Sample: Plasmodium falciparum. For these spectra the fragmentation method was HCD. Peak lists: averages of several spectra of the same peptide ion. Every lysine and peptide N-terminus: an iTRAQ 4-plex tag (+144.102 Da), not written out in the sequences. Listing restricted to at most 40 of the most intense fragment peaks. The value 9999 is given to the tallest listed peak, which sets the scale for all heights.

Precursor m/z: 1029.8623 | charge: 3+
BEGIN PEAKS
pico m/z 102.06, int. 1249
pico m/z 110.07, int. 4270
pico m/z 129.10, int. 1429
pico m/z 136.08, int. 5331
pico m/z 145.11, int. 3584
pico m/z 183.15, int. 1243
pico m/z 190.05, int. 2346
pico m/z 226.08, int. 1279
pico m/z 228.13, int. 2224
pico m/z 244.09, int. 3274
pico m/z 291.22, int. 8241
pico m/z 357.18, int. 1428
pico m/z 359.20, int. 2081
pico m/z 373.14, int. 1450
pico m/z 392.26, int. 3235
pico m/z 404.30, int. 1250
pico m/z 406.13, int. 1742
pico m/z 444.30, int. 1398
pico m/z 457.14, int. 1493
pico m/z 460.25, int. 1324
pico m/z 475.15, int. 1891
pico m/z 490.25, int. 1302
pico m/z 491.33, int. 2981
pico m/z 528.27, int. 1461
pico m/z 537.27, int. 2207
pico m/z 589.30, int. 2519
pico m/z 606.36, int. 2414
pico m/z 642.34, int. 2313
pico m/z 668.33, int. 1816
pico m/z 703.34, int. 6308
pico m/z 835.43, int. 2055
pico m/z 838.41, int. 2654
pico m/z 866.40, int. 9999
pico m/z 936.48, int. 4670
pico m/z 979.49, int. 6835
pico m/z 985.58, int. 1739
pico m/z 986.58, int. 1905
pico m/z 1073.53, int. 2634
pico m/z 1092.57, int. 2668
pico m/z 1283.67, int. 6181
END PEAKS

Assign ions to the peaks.
291.22,y1 +K
392.26,y2 +T
491.33,y3 +V
606.36,y4 +D
835.43,y6 +ND
936.48,y7 +T
1073.53,y8 +H
537.27,y8²⁺
1283.67,y10 +PL
642.34,y10²⁺
359.20,b2 +VD
460.25,b3 +T
589.30,b4 +E
703.34,b5 +N
866.40,b6 +Y
979.49,b7 +I
1092.57,b8 +L
528.27,y8-H2O²⁺
838.41,a6
226.08,int(EN-H2O)
228.13,int(LN)
244.09,int(EN)
357.18,int(LNE)
373.14,int(NEE)
102.06,immonium E
110.07,immonium H
136.08,immonium Y
145.11,whole tag

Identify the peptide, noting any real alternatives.
VDTENYILNEENILPLHTNDDVTK
Probability correct: 99%

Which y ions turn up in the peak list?
y1, y2, y3, y4, y6, y7, y8 and y10.

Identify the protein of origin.
GRIP and coiled-coil domain-containing protein (PF3D7_0305200, O97237), residues 451 to 474.